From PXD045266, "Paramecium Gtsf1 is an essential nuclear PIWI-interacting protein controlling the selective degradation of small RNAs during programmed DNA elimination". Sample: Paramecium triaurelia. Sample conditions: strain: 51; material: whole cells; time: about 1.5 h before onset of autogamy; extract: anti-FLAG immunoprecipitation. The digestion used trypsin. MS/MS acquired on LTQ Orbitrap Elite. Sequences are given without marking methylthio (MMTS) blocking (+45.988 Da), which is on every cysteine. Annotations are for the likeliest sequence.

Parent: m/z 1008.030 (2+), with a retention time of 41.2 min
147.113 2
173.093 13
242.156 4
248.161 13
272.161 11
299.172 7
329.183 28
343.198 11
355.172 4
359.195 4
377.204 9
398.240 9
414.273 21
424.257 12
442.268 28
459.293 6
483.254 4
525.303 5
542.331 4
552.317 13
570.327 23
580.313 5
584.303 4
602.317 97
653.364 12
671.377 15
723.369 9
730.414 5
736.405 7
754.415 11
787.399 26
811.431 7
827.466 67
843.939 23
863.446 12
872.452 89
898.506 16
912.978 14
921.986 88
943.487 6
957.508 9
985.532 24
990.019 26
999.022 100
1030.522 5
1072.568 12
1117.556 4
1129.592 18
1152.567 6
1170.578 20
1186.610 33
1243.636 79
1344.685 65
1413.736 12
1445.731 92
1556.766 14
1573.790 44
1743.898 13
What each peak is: 147.11 y1 +K, 248.16 y2 +T, 377.20 y3 +E, 602.32 y5 +PQ, 730.41 y6 +K, 827.47 y7 +P, 898.51 y8 +A, 985.53 y9 +S, 1072.57 y10 +S, 1129.59 y11 +G, 1186.61 y12 +G, 1243.64 y13 +G, 1344.69 y14 +T, 1445.73 y15 +T, 723.37 y15²⁺, 1573.79 y16 +Q, 787.40 y16²⁺, 843.94 y17²⁺ +L, 1743.90 y18 +G, 872.45 y18²⁺, 921.99 y19²⁺ +V, 957.51 y20²⁺ +A, 173.09 b2 +TA, 272.16 b3 +V, 329.18 b4 +G, 442.27 b5 +L, 570.33 b6 +Q, 671.38 b7 +T, 943.49 b11, 1030.52 b12 +S, 1117.56 b13 +S, 1413.74 b16 +APK, 359.20 y3-H2O, 584.30 y5-H2O, 1556.77 y16-NH3, 863.45 y18-H2O²⁺, 912.98 y19-H2O²⁺, 424.26 b5-H2O, 552.32 b6-H2O, 653.36 b7-H2O, 754.42 b8-H2O, 811.43 b9-H2O, 1170.58 b14-H2O, 414.27 a5, 542.33 a6, 999.02 parent-H2O²⁺, 299.17 internal GLQ, 343.20 internal LQT, 398.24 internal VGLQ, 580.31 internal PKPQE
Suggested sequence: TAVGLQTTGGGSSAPKPQETK, probable, 90%
PTMs: none | Chemical formula: C84H143N25O32 | From protein: Uncharacterized protein (POCTA_138.1.T1020066, A0A8S1WR95) | Residues the ladder does not order: P17-Q18